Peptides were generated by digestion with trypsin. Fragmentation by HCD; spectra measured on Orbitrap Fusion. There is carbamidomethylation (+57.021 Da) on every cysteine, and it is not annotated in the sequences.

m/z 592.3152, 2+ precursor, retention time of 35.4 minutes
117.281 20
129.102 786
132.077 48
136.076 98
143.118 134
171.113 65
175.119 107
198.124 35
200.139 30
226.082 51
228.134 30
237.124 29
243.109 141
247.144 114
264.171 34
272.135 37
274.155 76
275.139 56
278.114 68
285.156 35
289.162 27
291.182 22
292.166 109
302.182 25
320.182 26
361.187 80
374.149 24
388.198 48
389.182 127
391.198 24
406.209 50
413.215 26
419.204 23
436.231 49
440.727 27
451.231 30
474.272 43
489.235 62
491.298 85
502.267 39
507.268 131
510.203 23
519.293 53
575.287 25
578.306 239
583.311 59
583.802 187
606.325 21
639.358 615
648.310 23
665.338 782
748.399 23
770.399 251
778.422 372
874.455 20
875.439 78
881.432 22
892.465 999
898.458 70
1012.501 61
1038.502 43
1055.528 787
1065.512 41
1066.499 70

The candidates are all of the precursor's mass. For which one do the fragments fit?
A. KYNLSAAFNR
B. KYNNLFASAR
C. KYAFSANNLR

Option: A; peptide: KYNLSAAFNR. Match counts for b and y ions: 14 for A, 6 for B and 4 for C.

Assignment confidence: 99%
Fragment assignments:
136.076,immonium Y
175.119,y1
200.139,NL-28 internal
228.134,NL internal
264.171,a2
272.135,y2-17
274.155,b2-18
275.139,b2-17
278.114,YN internal
289.162,y2
292.166,b2
388.198,b3-18
389.182,b3-17
391.198,YNL internal
406.209,b3
419.204,y3-17
436.231,y3
491.298,a4
502.267,b4-17
507.268,y4
519.293,b4
578.306,y5
583.311,p-18(2+)
583.802,p-17(2+)
606.325,b5
648.310,y6-17
665.338,y6
748.399,b7
778.422,y7
874.455,y8-18
875.439,y8-17
892.465,y8
1038.502,y9-17
1055.528,y9